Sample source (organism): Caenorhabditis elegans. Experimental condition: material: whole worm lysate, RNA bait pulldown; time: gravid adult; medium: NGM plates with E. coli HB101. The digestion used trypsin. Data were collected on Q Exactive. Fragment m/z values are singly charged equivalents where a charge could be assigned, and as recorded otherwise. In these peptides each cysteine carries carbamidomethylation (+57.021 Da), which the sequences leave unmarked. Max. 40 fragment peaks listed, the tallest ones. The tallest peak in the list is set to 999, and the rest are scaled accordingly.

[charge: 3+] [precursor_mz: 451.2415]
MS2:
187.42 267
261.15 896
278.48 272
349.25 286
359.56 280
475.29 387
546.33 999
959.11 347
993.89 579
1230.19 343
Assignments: 546.33 (y5), 261.15 (y2), 475.29 (y4)
Suggested sequence: ESIVDVYATINK
Assignment confidence: highly likely
Next best: none found
Molecular formula: C60H98N14O21
Theoretical neutral mass: 1350.7031 Da
Error: -0.3 ppm
Backbone bonds with an ion: 3 of 11
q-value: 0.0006
From protein: Aspartate--tRNA ligase, cytoplasmic (dars-1, Q03577)
Species: Caenorhabditis elegans
Neutral mass: 1350.703 Da